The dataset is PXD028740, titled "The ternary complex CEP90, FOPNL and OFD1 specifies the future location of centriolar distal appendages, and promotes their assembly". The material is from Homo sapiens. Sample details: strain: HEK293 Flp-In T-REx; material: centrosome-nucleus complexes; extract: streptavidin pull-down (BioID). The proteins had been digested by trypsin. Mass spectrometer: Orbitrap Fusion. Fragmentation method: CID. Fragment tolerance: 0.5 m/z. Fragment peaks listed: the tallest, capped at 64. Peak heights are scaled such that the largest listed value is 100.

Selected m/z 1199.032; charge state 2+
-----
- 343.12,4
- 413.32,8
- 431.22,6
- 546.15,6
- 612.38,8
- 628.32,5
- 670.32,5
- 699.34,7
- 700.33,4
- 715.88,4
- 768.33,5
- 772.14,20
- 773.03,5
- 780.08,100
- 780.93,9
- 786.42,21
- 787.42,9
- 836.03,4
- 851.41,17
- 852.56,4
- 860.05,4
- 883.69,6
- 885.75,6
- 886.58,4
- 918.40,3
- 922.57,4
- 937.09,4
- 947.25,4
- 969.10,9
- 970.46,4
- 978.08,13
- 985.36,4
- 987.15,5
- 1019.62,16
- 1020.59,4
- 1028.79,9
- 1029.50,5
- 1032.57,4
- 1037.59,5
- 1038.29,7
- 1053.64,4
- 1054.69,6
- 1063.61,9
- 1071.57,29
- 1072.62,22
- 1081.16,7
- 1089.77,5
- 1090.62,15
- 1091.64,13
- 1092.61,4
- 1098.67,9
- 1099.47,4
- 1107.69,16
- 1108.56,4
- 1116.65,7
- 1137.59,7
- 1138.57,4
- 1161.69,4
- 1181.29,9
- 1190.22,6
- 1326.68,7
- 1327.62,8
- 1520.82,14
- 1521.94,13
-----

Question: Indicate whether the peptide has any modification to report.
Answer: No modifications to list.

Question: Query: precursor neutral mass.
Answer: The value is 2396.049 Da, the product of (m/z − 1.00728) and 2.

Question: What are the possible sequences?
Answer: KTPEGDASPSTPEENETTTTSAF
Match confidence: 99%

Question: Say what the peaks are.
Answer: 628.32 b6 | 699.34 b7 | 700.33 b7 isotope | 768.33 b8-H2O | 786.42 b8 | 787.42 b8 isotope | 970.46 b10 | 1053.64 b11-H2O | 1071.57 b11 | 1072.62 b11 isotope | 1190.22 p-H2O++ | 1326.68 y12